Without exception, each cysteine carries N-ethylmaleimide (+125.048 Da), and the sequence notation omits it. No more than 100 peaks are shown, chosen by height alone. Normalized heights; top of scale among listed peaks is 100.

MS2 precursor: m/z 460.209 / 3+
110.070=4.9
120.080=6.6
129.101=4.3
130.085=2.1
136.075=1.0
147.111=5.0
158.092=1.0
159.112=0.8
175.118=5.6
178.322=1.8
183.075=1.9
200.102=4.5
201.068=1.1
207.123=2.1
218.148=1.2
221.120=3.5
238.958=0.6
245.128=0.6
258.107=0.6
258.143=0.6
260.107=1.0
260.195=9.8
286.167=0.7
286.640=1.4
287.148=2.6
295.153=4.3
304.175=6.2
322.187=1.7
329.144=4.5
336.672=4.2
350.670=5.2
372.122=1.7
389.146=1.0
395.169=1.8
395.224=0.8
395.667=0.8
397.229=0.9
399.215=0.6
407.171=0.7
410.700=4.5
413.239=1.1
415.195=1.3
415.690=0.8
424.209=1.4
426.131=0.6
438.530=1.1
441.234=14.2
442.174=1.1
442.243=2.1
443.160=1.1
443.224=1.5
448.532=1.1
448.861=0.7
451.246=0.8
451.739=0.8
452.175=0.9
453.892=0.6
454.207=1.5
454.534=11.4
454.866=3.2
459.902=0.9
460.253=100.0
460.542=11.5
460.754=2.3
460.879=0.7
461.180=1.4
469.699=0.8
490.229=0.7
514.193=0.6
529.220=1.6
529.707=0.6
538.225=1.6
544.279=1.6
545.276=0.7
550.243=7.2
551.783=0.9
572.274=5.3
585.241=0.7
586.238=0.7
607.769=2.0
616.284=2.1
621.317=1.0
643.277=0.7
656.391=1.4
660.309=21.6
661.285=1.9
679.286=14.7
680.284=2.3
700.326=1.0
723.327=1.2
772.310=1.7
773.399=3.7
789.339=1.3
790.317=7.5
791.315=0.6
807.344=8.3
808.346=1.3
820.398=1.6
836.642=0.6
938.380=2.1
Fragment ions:
110.070  immonium H
120.080  immonium F
158.092  y1-NH3
175.118  y1
221.120  b3^2+
258.107  int. QE
260.107  int. MQ
286.167  b2-H2O
286.640  b4^2+
287.148  b2-NH3
304.175  b2
322.187  y2
350.670  b5^2+
389.146  int. MQE
395.169  y5-H2O^2+
395.667  y5-H2O^2+ isotope
413.239  a3
415.195  b6^2+
424.209  b3-NH3
441.234  b3
454.207  p-H2O^3+
454.534  p-NH3^3+
454.866  p-NH3^3+ isotope
469.699  y6^2+
529.220  b7^2+
529.707  y7-NH3^2+
538.225  y7^2+
544.279  a4
550.243  y3
572.274  b4
607.769  y8-NH3^2+
679.286  y4
680.284  y4 isotope
700.326  b5
789.339  y5-H2O
790.317  y5-NH3
791.315  y5-NH3 isotope
807.344  y5
808.346  y5 isotope
938.380  y6
Hits:
- FRHMQECFR (secure)
Formula: C60H87N19O15S2; Share of listed intensity explained: 37%; Bonds covered: 7 of 8; Observed mass: 1377.605 Da

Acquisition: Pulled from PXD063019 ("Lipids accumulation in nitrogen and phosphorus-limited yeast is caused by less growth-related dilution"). The study covers Yarrowia lipolytica and Rhodotorula toruloides. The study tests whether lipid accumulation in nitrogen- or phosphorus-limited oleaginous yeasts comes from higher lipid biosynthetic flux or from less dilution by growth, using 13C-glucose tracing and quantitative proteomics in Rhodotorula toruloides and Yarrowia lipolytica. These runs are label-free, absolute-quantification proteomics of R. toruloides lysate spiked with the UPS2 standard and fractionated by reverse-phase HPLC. Proteolysis: trypsin. Fragmentation | HCD.